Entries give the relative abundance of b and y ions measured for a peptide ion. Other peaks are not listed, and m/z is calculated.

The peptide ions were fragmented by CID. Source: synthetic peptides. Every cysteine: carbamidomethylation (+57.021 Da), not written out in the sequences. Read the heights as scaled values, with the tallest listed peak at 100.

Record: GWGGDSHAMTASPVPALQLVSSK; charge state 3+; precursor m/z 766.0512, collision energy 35
- 234.145  1 [y2]
- 244.108  1 [b2]
- 267.168  1 [y5++]
- 301.130  1 [b3]
- 321.177  6 [y3]
- 331.198  1 [y6++]
- 358.151  1 [b4]
- 384.657  1 [b8++]
- 420.245  4 [y4]
- 423.258  1 [y8++]
- 450.177  1 [b9++]
- 471.785  70 [y9++]
- 473.178  5 [b5]
- 500.701  2 [b10++]
- 521.319  2 [y10++]
- 533.329  3 [y5]
- 536.219  6 [b11++]
- 560.210  1 [b6]
- 569.845  36 [y11++]
- 579.735  22 [b12++]
- 613.361  21 [y12++]
- 628.262  7 [b13++]
- 648.880  5 [y13++]
- 661.388  6 [y6]
- 677.796  89 [b14++]
- 697.269  3 [b7]
- 699.404  8 [y14++]
- 726.322  3 [b15++]
- 774.472  5 [y7]
- 800.442  1 [y16++]
- 818.383  6 [b17++]
- 845.509  5 [y8]
- 868.972  1 [y17++]
- 882.412  4 [b18++]
- 899.346  5 [b9]
- 912.488  2 [y18++]
- 938.954  8 [b19++]
- 942.562  100 [y9]
- 970.001  2 [y19++]
- 988.488  23 [b20++]
- 998.512  2 [y20++]
- 1000.394  3 [b10]
- 1027.023  14 [y21++]
- 1032.004  4 [b21++]
- 1041.630  7 [y10]
- 1071.431  11 [b11]
- 1138.683  31 [y11]
- 1158.463  28 [b12]
- 1225.715  4 [y12]
- 1255.516  1 [b13]
- 1296.752  1 [y13]
- 1354.584  14 [b14]
- 1397.800  1 [y14]

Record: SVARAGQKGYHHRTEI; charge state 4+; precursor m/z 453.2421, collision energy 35
- 132.102  1 [y1]
- 187.108  2 [b2]
- 207.627  1 [b4++]
- 243.145  1 [b5++]
- 258.145  1 [b3]
- 261.145  1 [y2]
- 264.809  1 [y6+++]
- 266.824  1 [b8+++]
- 271.656  1 [b6++]
- 285.831  1 [b9+++]
- 319.163  1 [y7+++]
- 328.180  6 [y5++]
- 335.685  1 [b7++]
- 340.186  1 [b10+++]
- 362.192  1 [y3]
- 380.868  1 [y9+++]
- 385.872  1 [b11+++]
- 396.709  1 [y6++]
- 399.733  1 [b8++]
- 414.246  1 [b4]
- 423.555  1 [y10+++]
- 431.558  2 [b12+++]
- 466.241  1 [y12+++]
- 478.241  1 [y7++]
- 483.592  1 [b13+++]
- 485.283  2 [b5]
- 506.752  2 [y8++]
- 509.775  1 [b10++]
- 517.275  1 [b14+++]
- 518.275  2 [y13+++]
- 518.293  2 [y4]
- 541.954  100 [y14+++]
- 542.305  100 [b6]
- 560.289  4 [b15+++]
- 570.799  1 [y9++]
- 574.976  6 [y15+++]
- 578.305  5 [b11++]
- 634.828  1 [y10++]
- 646.834  1 [b12++]
- 655.352  2 [y5]
- 663.339  1 [y11++]
- 670.363  1 [b7]
- 698.858  1 [y12++]
- 792.411  1 [y6]
- 798.458  1 [b8]
- 955.474  1 [y7]
- 1012.496  1 [y8]
- 1018.543  1 [b10]
- 1155.602  1 [b11]

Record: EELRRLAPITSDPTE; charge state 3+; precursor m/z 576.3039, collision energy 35
- 249.108  1 [y2]
- 259.092  3 [b2]
- 342.693  1 [b5++]
- 346.161  5 [y3]
- 372.177  1 [b3]
- 399.235  1 [b6++]
- 434.754  2 [b7++]
- 461.188  1 [y4]
- 483.280  1 [b8++]
- 539.822  3 [b9++]
- 548.220  1 [y5]
- 590.346  2 [b10++]
- 600.317  1 [y11++]
- 633.862  5 [b11++]
- 649.268  1 [y6]
- 678.367  1 [y12++]
- 684.379  3 [b5]
- 691.375  40 [b12++]
- 739.902  7 [b13++]
- 762.352  1 [y7]
- 790.426  100 [b14++]
- 797.463  1 [b6]
- 859.404  1 [y8]
- 868.500  1 [b7]
- 930.441  1 [y9]
- 965.553  1 [b8]
- 1043.526  1 [y10]
- 1199.627  1 [y11]
- 1266.716  1 [b11]

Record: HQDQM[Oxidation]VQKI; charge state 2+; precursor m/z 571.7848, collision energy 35
- 244.166  1 [y4++]
- 260.197  25 [y2]
- 266.125  13 [b2]
- 328.626  12 [b5++]
- 378.161  4 [b6++]
- 381.152  23 [b3]
- 381.713  3 [y6++]
- 388.255  7 [y3]
- 439.226  1 [y7++]
- 442.190  2 [b7++]
- 487.324  3 [y4]
- 503.255  13 [y8++]
- 506.237  9 [b8++]
- 509.210  8 [b4]
- 634.359  4 [y5]
- 656.246  23 [b5]
- 755.314  43 [b6]
- 762.418  28 [y6]
- 877.445  35 [y7]
- 883.373  100 [b7]
- 1005.503  18 [y8]
- 1011.468  3 [b8]

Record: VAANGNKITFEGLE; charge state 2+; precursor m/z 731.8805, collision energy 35
- 242.150  3 [b3]
- 261.145  8 [y2]
- 318.166  12 [y3]
- 328.180  2 [b7++]
- 356.193  8 [b4]
- 413.214  2 [b5]
- 435.246  5 [b9++]
- 447.209  22 [y4]
- 508.780  3 [b10++]
- 527.257  10 [b6]
- 554.288  2 [y10++]
- 573.301  13 [b11++]
- 594.277  34 [y5]
- 601.812  60 [b12++]
- 611.309  7 [y11++]
- 646.828  13 [y12++]
- 655.352  19 [b7]
- 658.354  100 [b13++]
- 682.346  13 [y13++]
- 695.325  52 [y6]
- 768.436  42 [b8]
- 808.409  17 [y7]
- 869.484  35 [b9]
- 936.504  7 [y8]
- 1016.552  34 [b10]
- 1050.547  6 [y9]
- 1107.568  9 [y10]
- 1145.595  45 [b11]
- 1202.616  26 [b12]
- 1221.611  6 [y11]
- 1292.648  3 [y12]
- 1315.700  6 [b13]
- 1363.685  1 [y13]

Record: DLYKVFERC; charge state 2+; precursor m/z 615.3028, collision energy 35
- 179.048  1 [y1]
- 229.118  6 [b2]
- 260.642  1 [b4++]
- 306.134  1 [y4++]
- 310.176  1 [b5++]
- 335.150  19 [y2]
- 355.668  1 [y5++]
- 383.710  1 [b6++]
- 392.182  9 [b3]
- 448.232  1 [b7++]
- 464.192  11 [y3]
- 501.247  25 [y7++]
- 520.277  5 [b4]
- 557.789  20 [y8++]
- 611.261  1 [y4]
- 619.345  12 [b5]
- 710.329  100 [y5]
- 766.413  4 [b6]
- 838.424  34 [y6]
- 895.456  3 [b7]
- 1001.487  9 [y7]
- 1051.557  4 [b8]
- 1114.571  1 [y8]

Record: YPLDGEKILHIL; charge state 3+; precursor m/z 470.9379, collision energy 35
- 191.626  1 [y3++]
- 245.186  4 [y2]
- 248.168  1 [y4++]
- 261.123  3 [b2]
- 304.710  2 [y5++]
- 368.758  2 [y6++]
- 374.207  1 [b3]
- 382.245  3 [y3]
- 402.200  1 [b7++]
- 433.279  7 [y7++]
- 458.742  1 [b8++]
- 461.790  8 [y8++]
- 489.234  5 [b4]
- 495.329  3 [y4]
- 515.284  1 [b9++]
- 519.303  5 [y9++]
- 546.256  1 [b5]
- 575.845  26 [y10++]
- 583.814  34 [b10++]
- 608.413  3 [y5]
- 624.372  100 [y11++]
- 640.356  9 [b11++]
- 675.298  2 [b6]
- 736.508  1 [y6]
- 803.393  1 [b7]
- 865.551  1 [y7]
- 916.477  1 [b8]
- 922.572  1 [y8]
- 1029.562  1 [b9]
- 1037.599  1 [y9]
- 1150.683  1 [y10]
- 1166.620  1 [b10]

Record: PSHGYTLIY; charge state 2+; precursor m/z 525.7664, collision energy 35
- 182.081  26 [y1]
- 185.092  1 [b2]
- 271.622  1 [b5++]
- 295.165  16 [y2]
- 322.145  2 [b6++]
- 322.151  2 [b3]
- 378.687  28 [b7++]
- 379.172  28 [b4]
- 408.249  2 [y3]
- 435.229  100 [b8++]
- 477.240  1 [y8++]
- 509.297  5 [y4]
- 542.236  9 [b5]
- 643.283  7 [b6]
- 672.360  1 [y5]
- 729.382  1 [y6]
- 756.367  80 [b7]
- 866.441  1 [y7]
- 869.452  70 [b8]
- 953.473  1 [y8]

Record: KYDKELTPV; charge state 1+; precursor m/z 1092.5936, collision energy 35
- 316.187  1 [y3]
- 407.193  1 [b3]
- 429.271  1 [y4]
- 535.287  1 [b4]
- 558.313  1 [y5]
- 664.330  1 [b5]
- 686.408  1 [y6]
- 777.414  22 [b6]
- 801.435  1 [y7]
- 878.462  11 [b7]
- 964.499  1 [y8]
- 975.515  100 [b8]